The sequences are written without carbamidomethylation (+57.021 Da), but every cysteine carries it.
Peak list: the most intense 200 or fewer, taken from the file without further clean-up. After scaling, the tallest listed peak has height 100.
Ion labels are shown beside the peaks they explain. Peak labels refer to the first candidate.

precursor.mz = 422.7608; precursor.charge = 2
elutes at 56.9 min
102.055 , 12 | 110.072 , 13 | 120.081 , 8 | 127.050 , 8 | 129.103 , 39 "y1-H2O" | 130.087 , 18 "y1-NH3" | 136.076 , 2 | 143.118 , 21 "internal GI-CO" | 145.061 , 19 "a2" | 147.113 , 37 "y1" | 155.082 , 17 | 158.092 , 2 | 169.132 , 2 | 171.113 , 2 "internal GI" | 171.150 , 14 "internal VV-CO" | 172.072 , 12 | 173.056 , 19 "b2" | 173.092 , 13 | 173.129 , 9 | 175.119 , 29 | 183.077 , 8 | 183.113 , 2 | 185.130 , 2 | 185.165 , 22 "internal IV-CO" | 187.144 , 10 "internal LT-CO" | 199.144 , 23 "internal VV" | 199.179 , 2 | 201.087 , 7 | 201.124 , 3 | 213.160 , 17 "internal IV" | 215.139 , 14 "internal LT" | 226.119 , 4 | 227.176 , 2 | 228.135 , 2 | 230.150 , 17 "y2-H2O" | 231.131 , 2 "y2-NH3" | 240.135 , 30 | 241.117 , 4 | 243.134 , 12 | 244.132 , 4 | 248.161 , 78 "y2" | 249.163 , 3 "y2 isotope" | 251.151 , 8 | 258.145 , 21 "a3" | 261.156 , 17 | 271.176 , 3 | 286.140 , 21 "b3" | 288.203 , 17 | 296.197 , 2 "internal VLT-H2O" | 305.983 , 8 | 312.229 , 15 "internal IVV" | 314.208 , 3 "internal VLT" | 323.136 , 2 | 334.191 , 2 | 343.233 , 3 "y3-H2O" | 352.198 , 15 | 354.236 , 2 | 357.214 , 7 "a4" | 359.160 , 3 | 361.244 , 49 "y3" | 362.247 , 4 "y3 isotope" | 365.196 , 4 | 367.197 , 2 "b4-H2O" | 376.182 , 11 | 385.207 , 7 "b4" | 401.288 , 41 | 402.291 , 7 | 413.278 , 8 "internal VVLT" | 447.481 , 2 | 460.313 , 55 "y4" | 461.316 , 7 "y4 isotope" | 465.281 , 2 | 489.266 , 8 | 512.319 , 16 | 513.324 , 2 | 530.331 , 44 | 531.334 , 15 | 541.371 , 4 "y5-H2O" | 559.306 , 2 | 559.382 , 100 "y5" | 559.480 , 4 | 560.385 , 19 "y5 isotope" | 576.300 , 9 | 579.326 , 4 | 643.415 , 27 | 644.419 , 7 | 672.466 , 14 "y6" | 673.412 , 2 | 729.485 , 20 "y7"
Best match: N[+0.9840]GIVVLTK (99%)
Molecular formula: C38H69N9O12; Monoisotopic mass: 843.5066 Da; Share of listed intensity explained: 59%; Bond coverage: 7 of 7; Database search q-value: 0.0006; Protein's organism: Clostridioides difficile; Observed mass: 843.507 Da

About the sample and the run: Source organism: Clostridioides difficile 630. Peptides were generated by digestion with trypsin. Run on Q Exactive HF, fragmented with HCD.